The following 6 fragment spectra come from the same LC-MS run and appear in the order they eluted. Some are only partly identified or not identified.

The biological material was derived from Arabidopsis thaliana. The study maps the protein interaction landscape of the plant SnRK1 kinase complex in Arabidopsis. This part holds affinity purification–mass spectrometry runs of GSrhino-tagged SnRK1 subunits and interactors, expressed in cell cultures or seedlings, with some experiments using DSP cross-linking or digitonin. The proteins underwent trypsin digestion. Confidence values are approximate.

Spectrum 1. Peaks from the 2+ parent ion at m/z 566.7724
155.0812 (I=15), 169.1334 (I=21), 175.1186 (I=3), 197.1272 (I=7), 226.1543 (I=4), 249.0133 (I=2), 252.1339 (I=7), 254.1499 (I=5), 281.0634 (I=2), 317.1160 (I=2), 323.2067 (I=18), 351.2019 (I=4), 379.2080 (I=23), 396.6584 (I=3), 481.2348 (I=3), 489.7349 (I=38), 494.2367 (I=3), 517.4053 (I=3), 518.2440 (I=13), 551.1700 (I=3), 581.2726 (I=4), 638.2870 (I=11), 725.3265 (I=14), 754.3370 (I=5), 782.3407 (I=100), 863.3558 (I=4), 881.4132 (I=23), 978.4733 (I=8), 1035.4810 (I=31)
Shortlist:
- PGPVGSGSDFGR, almost certain
Precursor mass error: -0.6 ppm
Share of listed intensity explained: 93%
Cleavages seen: 10 of 11
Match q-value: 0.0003
Fragment ions: 175.1186 y1 | 379.2080 y3 | 494.2367 y4 | 581.2726 y5 | 638.2870 y6 | 725.3265 y7 | 782.3407 y8 | 881.4132 y9 | 978.4733 y10 | 489.7349 y10^2 | 1035.4810 y11 | 518.2440 y11^2 | 155.0812 b2 | 252.1339 b3 | 351.2019 b4 | 754.3370 b9 | 323.2067 a4 | 169.1334 internal PV-CO | 197.1272 internal PV | 254.1499 internal GPV

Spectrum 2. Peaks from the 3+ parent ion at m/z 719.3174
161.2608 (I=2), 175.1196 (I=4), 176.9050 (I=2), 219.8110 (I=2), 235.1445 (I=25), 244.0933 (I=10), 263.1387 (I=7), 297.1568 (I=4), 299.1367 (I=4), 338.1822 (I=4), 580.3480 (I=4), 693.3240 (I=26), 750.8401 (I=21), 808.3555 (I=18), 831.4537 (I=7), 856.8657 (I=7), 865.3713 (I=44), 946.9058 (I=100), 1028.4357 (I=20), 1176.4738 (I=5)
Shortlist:
- VYYNDDGFELSENDYRR as its M+1 isotope, highly likely
Share of listed intensity explained: 89%
Cleavages seen: 7 of 16
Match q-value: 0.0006
Fragment ions: 175.1196 y1 | 693.3240 y11^2 | 750.8401 y12^2 | 808.3555 y13^2 | 865.3713 y14^2 | 946.9058 y15^2 | 1028.4357 y16^2 | 263.1387 b2 | 856.8657 y14-NH3^2 | 235.1445 a2 | 244.0933 internal EN

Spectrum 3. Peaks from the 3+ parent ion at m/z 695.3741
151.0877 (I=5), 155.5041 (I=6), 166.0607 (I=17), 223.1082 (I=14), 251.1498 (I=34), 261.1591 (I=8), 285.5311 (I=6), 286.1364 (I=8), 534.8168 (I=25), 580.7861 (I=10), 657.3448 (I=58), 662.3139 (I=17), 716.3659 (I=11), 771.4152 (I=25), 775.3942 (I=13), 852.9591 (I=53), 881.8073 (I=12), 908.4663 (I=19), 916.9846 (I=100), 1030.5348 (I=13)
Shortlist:
- IHQYSLASDIAQSQLRPR as its M+1 isotope, about even
Fragment ions: 534.8168 y9^2 | 771.4152 y14^2 | 852.9591 y15^2 | 916.9846 y16^2 | 657.3448 y17^3 | 251.1498 b2 | 908.4663 y16-NH3^2

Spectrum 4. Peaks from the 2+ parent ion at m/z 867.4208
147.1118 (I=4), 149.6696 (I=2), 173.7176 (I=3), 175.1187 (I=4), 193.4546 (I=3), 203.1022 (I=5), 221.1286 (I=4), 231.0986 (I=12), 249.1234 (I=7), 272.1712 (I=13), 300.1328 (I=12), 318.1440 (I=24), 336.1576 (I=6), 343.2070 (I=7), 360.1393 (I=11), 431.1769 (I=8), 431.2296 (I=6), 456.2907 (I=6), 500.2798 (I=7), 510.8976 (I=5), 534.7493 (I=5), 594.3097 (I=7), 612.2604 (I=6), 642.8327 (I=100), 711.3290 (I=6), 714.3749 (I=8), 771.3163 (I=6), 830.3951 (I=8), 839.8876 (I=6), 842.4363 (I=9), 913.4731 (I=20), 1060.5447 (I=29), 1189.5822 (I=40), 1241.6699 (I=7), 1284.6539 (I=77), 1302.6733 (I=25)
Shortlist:
- TEEALEFAQEELAPR as its M+1 isotope, almost certain
Share of listed intensity explained: 74%
Cleavages seen: 12 of 14
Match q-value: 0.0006
Fragment ions: 175.1187 y1 | 272.1712 y2 | 343.2070 y3 | 456.2907 y4 | 714.3749 y6 | 842.4363 y7 | 913.4731 y8 | 1060.5447 y9 | 1189.5822 y10 | 1302.6733 y11 | 231.0986 b2 | 360.1393 b3 | 431.1769 b4 | 1284.6539 y11-H2O | 642.8327 y11-H2O^2 | 203.1022 a2

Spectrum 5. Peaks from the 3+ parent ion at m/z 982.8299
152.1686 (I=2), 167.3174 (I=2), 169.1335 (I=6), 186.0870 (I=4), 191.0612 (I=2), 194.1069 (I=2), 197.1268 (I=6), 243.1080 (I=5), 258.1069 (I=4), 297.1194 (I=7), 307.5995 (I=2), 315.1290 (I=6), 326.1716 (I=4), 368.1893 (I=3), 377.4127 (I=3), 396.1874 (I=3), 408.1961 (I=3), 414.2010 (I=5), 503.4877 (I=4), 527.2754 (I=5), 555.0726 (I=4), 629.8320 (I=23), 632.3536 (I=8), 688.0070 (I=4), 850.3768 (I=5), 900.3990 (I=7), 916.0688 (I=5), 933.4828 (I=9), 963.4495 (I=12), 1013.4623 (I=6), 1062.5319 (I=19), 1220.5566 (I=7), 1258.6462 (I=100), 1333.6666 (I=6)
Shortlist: no confident match

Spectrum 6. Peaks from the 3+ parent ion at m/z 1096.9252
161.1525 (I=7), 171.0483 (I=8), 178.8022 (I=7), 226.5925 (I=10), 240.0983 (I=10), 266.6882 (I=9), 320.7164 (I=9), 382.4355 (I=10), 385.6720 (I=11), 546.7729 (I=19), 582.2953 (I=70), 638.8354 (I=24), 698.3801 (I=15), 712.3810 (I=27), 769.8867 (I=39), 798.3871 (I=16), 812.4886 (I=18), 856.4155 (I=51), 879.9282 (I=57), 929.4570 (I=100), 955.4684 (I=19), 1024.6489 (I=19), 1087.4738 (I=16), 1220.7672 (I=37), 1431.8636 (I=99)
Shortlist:
- LRENDLDVHALFN[Deamidated]GYVPNPVLVIIDVQPK, highly likely
Precursor mass error: -0.5 ppm
Share of listed intensity explained: 84%
Cleavages seen: 13 of 28
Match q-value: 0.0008
Fragment ions: 812.4886 y7 | 1024.6489 y9 | 1220.7672 y11 | 1431.8636 y13 | 856.4155 b7 | 955.4684 b8 | 546.7729 b9^2 | 582.2953 b10^2 | 638.8354 b11^2 | 712.3810 b12^2 | 769.8867 b13^2 | 798.3871 b14^2 | 879.9282 b15^2 | 929.4570 b16^2